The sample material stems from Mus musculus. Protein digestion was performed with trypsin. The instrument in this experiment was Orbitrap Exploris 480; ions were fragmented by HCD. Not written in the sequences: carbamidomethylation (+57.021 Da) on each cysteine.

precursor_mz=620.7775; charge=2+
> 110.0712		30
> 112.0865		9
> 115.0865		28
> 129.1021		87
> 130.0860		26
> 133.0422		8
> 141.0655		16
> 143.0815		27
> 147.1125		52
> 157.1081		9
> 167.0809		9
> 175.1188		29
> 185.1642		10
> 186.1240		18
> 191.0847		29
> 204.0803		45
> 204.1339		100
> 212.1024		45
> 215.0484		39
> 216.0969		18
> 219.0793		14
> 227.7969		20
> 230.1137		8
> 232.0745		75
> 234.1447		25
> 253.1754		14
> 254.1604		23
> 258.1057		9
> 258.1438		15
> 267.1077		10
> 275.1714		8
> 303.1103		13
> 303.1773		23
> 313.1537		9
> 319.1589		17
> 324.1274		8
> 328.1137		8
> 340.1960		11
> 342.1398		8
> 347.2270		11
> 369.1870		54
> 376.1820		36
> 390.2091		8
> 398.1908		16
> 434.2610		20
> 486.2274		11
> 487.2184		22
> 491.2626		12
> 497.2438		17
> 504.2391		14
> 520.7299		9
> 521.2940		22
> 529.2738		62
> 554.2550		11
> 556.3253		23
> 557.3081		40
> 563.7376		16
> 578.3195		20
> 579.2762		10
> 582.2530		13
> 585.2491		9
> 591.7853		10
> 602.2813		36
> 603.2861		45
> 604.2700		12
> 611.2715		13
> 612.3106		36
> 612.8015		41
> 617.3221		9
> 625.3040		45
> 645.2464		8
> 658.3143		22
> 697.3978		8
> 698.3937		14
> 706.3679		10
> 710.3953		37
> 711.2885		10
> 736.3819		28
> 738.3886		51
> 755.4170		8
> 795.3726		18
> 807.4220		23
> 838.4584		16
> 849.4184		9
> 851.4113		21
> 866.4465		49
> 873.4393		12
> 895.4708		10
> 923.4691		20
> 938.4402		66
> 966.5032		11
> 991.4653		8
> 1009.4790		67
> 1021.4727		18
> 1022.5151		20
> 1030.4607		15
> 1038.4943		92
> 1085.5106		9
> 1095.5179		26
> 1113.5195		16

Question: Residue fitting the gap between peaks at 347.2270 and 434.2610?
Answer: Delta = 87.0340; match: serine (S) (residue mass 87.0320).

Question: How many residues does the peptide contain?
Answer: A total of 12 residues.

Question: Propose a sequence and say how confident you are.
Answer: ACASDSQSSISK
ID confidence: firm, 99%

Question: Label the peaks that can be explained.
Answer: y1-H2O+ 129.10 | y1-NH3+ 130.09 | C(cam) immonium 133.04 | y1+ 147.11 | a2+ 204.08 | b2+ 232.07 | y2+ 234.14 | b3+ 303.11 | y3+ 347.23 | y4+ 434.26 | y5+ 521.29 | y7+ 736.38 | y8+ 851.41 | y9+ 938.44 | y10-H2O+ 991.47 | y10+ 1009.48
Another precursor seems to contribute: RPDQQLQGDGK [z=2] - y2+ 204.13 | b2+ 254.16 | y3+ 319.16 | b3+ 369.19 | y4+ 376.18 | b4+ 497.24 | y5+ 504.24 | y6+ 617.32 | b5+ 625.30 | b6+ 738.39 | b7+ 866.45 | y8+ 873.44 | b8+ 923.47 | b9+ 1038.49 | b10+ 1095.52